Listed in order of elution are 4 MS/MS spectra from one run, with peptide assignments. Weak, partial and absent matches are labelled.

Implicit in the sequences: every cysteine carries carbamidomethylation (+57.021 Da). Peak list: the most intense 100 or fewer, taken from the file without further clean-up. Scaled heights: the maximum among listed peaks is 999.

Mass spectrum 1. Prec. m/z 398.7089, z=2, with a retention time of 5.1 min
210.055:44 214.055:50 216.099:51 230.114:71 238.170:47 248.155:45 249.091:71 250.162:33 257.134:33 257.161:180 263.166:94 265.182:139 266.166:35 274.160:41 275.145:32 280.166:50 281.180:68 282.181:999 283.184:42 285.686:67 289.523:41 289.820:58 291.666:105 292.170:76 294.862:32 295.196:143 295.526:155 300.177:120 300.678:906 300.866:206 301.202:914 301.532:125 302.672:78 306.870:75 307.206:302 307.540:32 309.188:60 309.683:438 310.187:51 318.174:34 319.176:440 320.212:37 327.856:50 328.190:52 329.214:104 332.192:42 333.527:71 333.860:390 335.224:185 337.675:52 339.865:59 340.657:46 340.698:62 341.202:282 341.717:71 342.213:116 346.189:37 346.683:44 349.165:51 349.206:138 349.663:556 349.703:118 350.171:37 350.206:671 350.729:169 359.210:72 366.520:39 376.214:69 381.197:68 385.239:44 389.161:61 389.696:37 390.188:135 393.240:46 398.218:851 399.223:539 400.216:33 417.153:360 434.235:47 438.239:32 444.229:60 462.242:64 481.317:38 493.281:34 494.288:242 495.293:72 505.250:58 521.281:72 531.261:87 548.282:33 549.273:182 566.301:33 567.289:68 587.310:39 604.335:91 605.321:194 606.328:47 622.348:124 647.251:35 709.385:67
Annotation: 265.18 (y2 +NK(+4.03)) | 393.24 (y3 +Q) | 494.29 (y4 +T) | 622.35 (y5 +Q) | 709.39 (y6 +S) | 248.16 (y2-NH3) | 376.21 (y3-NH3) | 604.34 (y5-H2O) | 605.32 (y5-NH3) | 302.67 (y5-H2O++) | 346.19 (y6-H2O++) | 346.68 (y6-NH3++) | 495.29 (y4 isotope) | 606.33 (y5-NH3 isotope)
Plausible peptides:
1) SSQTQNK(+4.03), 0.90
Modified residues: a SILAC label on K7; Formula: C30H49[2H]4N11O14; Theoretical neutral mass: 795.4025 Da; Matched intensity: 9%; Bonds covered: 5 of 6; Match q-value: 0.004; Measured neutral mass: 795.403 Da

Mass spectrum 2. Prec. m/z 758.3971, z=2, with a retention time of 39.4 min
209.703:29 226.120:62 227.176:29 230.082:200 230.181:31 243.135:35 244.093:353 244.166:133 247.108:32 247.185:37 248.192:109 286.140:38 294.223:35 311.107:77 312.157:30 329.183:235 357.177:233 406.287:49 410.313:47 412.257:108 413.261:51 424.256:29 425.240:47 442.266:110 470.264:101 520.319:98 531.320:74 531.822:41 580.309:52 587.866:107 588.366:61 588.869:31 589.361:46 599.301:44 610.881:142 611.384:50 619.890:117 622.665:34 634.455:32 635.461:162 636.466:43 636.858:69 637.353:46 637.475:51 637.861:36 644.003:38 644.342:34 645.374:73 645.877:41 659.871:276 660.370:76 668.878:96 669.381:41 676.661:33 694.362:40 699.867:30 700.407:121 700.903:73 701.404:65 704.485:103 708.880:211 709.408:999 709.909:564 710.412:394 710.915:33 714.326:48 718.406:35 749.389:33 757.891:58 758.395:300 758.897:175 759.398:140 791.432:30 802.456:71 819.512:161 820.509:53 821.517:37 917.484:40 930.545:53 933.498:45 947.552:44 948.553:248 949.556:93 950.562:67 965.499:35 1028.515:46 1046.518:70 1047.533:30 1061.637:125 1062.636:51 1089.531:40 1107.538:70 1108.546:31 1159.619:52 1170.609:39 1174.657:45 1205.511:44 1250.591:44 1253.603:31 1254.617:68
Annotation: 1046.52 (y8) | 1159.62 (y9 +L) | 580.31 (y9++) | 636.86 (y10++ +L) | 244.09 (b2 +EN) | 357.18 (b3 +L) | 470.26 (b4 +L) | 948.55 (y8-H3PO4) | 1028.52 (y8-H2O) | 1061.64 (y9-H3PO4) | 531.32 (y9-H3PO4++) | 587.87 (y10-H3PO4++) | 329.18 (a3) | 442.27 (a4) | 709.41 (precursor-H3PO4++) | 749.39 (precursor-H2O++) | 758.40 (precursor++) | 412.26 (int(NLLA)) | 413.26 (int(NLLA) isotope) | 531.82 (y9-H3PO4++ isotope) | 588.37 (y10-H3PO4++ isotope) | 588.87 (y10-H3PO4++ 2nd isotope) | 709.91 (precursor-H3PO4++ isotope) | 710.41 (precursor-H3PO4++ 2nd isotope) | 710.92 (precursor-H3PO4++ 3rd isotope) | 758.90 (precursor++ isotope) | 759.40 (precursor++ 2nd isotope) | 949.56 (y8-H3PO4 isotope) | 950.56 (y8-H3PO4 2nd isotope) | 1062.64 (y9-H3PO4 isotope)
Plausible peptides:
1) ENLLALNTHS(+79.97)R(+6.02)R(+6.02), 0.30
2) ENLLALNT(+79.97)HSR(+6.02)R(+6.02), 0.10
3) none of these, 0.60
These differ only in where the modification sits.
Measured neutral mass: 1514.780 Da

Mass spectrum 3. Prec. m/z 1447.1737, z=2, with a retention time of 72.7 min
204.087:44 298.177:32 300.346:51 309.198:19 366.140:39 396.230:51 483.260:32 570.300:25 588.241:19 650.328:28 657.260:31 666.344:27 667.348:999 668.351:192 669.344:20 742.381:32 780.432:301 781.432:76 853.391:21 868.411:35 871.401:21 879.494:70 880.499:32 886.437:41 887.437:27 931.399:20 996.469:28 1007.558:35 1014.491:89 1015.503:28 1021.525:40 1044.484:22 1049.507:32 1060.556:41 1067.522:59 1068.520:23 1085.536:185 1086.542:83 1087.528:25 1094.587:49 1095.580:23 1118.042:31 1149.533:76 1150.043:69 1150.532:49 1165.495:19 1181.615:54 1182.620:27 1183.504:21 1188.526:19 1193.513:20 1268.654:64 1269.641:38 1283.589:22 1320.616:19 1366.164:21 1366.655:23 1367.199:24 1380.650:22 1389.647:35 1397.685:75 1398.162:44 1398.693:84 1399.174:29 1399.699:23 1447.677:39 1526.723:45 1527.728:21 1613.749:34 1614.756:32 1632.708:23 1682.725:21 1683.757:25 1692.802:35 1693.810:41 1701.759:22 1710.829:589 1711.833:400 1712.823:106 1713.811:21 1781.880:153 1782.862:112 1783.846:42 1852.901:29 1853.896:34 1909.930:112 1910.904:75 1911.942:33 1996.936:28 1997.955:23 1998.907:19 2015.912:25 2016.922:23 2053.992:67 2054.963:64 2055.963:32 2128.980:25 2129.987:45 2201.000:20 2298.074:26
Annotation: 309.20 (y2 +QR(+6.02)) | 396.23 (y3 +S) | 483.26 (y4 +S) | 570.30 (y5 +S) | 667.35 (y6 +P) | 780.43 (y7 +L) | 879.49 (y8 +V) | 1007.56 (y9 +Q) | 1094.59 (y10 +S) | 1181.62 (y11 +S) | 1268.65 (y12 +S) | 1397.69 (y13 +E) | 1526.72 (y14 +E) | 1613.75 (y15 +S) | 1710.83 (y16 +P) | 1781.88 (y17 +A) | 1852.90 (y18 +A) | 1909.93 (y19 +G) | 1996.94 (y20 +S) | 2053.99 (y21 +G) | 2201.00 (y22 +M(+15.99)) | 2298.07 (y23 +P) | 1149.53 (y23++) | 1183.50 (b12) | 650.33 (y6-NH3) | 1380.65 (y13-NH3) | 1692.80 (y16-H2O) | 1693.81 (y16-NH3) | 298.18 (b3-H3PO4) | 742.38 (b7-H3PO4) | 886.44 (b9-H3PO4) | 1014.49 (b11-H3PO4) | 1085.54 (b12-H3PO4) | 1165.50 (b12-H2O) | 1701.76 (b18-H3PO4) | 2015.91 (b21-H3PO4) | 2128.98 (b22-H3PO4) | 1398.16 (precursor-H3PO4++) | 668.35 (y6 isotope) | 781.43 (y7 isotope) | 880.50 (y8 isotope) | 887.44 (b9-H3PO4 isotope) | 1015.50 (b11-H3PO4 isotope) | 1086.54 (b12-H3PO4 isotope) | 1095.58 (y10 isotope) | 1150.04 (y23++ isotope) | 1182.62 (y11 isotope) | 1398.69 (y13 isotope) | 1399.70 (y13 2nd isotope) | 1527.73 (y14 isotope) | 1614.76 (y15 isotope) | 1711.83 (y16 isotope) | 1712.82 (y16 2nd isotope) | 1853.90 (y18 isotope) | 1997.96 (y20 isotope) | 2016.92 (b21-H3PO4 isotope) | 2129.99 (b22-H3PO4 isotope)
Plausible peptides:
1) ITT(+79.97)LSPM(+15.99)GSGAAPSEESSSQVLPSSSQR(+6.02), 0.50
2) ITTLS(+79.97)PM(+15.99)GSGAAPSEESSSQVLPSSSQR(+6.02), 0.30
3) IT(+79.97)TLSPM(+15.99)GSGAAPSEESSSQVLPSSSQR(+6.02), 0.15
These differ only in where the modification sits.
Measured neutral mass: 2892.333 Da

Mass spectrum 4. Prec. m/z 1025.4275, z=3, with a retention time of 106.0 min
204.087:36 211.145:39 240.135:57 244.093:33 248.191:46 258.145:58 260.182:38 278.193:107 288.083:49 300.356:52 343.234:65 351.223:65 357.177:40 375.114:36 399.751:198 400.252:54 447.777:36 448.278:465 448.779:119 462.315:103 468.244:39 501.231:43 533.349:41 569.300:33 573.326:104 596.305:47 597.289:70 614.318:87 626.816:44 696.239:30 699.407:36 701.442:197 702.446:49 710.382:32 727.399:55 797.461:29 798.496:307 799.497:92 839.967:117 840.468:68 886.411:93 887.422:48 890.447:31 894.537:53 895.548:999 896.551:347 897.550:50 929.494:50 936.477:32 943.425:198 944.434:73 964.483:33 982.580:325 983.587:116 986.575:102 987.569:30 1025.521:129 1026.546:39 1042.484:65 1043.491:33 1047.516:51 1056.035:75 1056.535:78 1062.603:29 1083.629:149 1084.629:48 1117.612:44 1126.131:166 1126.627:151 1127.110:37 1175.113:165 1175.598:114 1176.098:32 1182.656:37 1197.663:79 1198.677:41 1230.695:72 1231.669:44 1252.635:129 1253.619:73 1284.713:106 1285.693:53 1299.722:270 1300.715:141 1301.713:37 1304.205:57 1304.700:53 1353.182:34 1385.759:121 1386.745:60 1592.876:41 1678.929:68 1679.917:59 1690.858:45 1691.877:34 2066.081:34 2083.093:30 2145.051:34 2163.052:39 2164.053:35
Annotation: 248.19 (y2 +PK(+4.03)) | 886.41 (y7) | 943.43 (y8 +G) | 1042.48 (y9 +V) | 1252.64 (y11 +PL) | 626.82 (y11++) | 258.15 (b3 +LGS) | 240.14 (b3-H2O) | 887.42 (y7 isotope) | 944.43 (y8 isotope) | 1043.49 (y9 isotope)
Plausible peptides:
1) LGSTFS(+79.97)LDTSM(+15.99)S(+79.97)MNSSPLVGPECDHPK(+4.03), 0.15
2) LGSTFS(+79.97)LDTS(+79.97)M(+15.99)SMNSSPLVGPECDHPK(+4.03), 0.10
3) LGSTFS(+79.97)LDT(+79.97)SM(+15.99)SMNSSPLVGPECDHPK(+4.03), 0.05
4) LGSTFS(+79.97)LDTSM(+15.99)SMNSS(+79.97)PLVGPECDHPK(+4.03), 0.05
5) none of these, 0.65
These differ only in where the modification sits.
Measured neutral mass: 3073.261 Da

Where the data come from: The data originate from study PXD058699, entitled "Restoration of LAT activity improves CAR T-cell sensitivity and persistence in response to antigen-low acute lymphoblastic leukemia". The sample under study is from Homo sapiens. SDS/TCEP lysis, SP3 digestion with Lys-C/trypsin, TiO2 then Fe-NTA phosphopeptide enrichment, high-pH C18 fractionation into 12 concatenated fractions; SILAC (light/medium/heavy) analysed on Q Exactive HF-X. Experimental condition: strain: Jurkat (CD22BBz CAR clone) co-incubated with NALM6; material: cells; time: 15 min co-incubation; extract: phosphopeptides (TiO2 and Fe-NTA enrichment); fraction: high pH fraction 11. Peptides were produced with trypsin as the protease. Spectra were acquired by HCD fragmentation; the instrument was Q Exactive HF-X.